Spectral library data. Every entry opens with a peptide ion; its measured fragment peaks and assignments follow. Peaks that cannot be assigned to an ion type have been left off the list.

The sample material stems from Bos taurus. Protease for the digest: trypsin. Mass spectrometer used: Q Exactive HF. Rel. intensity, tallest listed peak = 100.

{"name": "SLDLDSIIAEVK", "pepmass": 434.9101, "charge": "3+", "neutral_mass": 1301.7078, "mz": [129.102, 130.086, 147.113, 157.132, 173.129, 185.128, 201.087, 201.123, 228.170, 229.118, 246.182, 298.141, 314.170, 316.149, 344.147, 357.212, 429.234, 431.178, 446.260, 544.261, 559.344, 613.280, 726.368], "intensity": [17, 10, 32, 10, 100, 17, 17, 75, 11, 28, 76, 11, 33, 47, 14, 13, 10, 14, 84, 9, 84, 17, 8], "annotation": ["y1-H2O", "y1-NH3", "y1", "internal-IA-CO", "a2", "internal-IA", "internal-AE", "b2", "y2-H2O", "internal-LD", "y2", "b3-H2O", "internal-IAE", "b3", "internal-DLD", "y3-H2O", "b4", "internal-DLDS", "y4", "b5", "y5", "b6-H2O", "b7-H2O"]}
ID confidence: almost certain

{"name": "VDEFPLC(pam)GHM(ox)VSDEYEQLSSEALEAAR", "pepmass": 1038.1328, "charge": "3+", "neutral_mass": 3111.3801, "mz": [215.102, 317.192, 344.145, 446.235, 491.213, 630.353, 759.398, 846.424, 933.463, 1046.547, 1303.632], "intensity": [24, 17, 31, 13, 17, 22, 12, 30, 100, 33, 14], "annotation": ["b2", "y3", "b3", "y4", "b4", "y6", "y7", "y8", "y9", "y10", "y12"]}
ID confidence: almost certain

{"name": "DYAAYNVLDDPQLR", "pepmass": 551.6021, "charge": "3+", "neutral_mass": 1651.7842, "mz": [136.075, 175.119, 251.101, 279.097, 350.134, 421.173, 513.312, 584.239, 628.340, 698.283, 743.367, 797.338, 856.449], "intensity": [16, 10, 47, 21, 19, 19, 100, 11, 22, 9, 51, 10, 30], "annotation": ["Imm-Y", "y1", "a2", "b2", "b3", "b4", "y4", "b5", "y5", "b6", "y6", "b7", "y7"]}
ID confidence: almost certain

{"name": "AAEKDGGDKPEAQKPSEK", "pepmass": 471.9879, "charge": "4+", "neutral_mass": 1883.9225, "mz": [130.086, 143.082, 147.112, 173.092, 199.108, 227.102, 230.623, 244.130, 258.145, 276.157, 296.123, 314.133, 338.513, 363.188, 373.169, 394.214, 426.194, 436.712, 442.235, 454.230, 454.477, 457.568, 460.240, 507.265, 515.242, 538.609, 571.310, 581.621, 585.277, 588.330, 605.306, 685.847, 734.852, 743.359, 787.424, 872.417, 1013.515], "intensity": [29, 38, 34, 17, 13, 22, 16, 7, 14, 10, 13, 9, 8, 18, 12, 7, 14, 8, 13, 21, 9, 29, 100, 47, 15, 20, 11, 15, 8, 19, 32, 21, 10, 28, 18, 8, 12], "annotation": ["y1-NH3", "b2", "y1", "y3-H2O²⁺", "internal-PE-CO", "internal-PE", "y4²⁺", "a3", "y2-H2O", "y2", "internal-PSE-H2O", "internal-PSE", "y9³⁺", "y3", "internal-EKD", "y7²⁺", "internal-PEAQ", "b9²⁺", "y4-H2O", "y17⁴⁺", "y17⁴⁺+i", "y13³⁺", "y4", "y9²⁺", "b5", "y15³⁺", "y10²⁺", "y16³⁺", "b12²⁺", "y5", "y17³⁺", "y13²⁺", "y14-NH3²⁺", "y14²⁺", "y7", "b9", "y9"]}
ID confidence: almost certain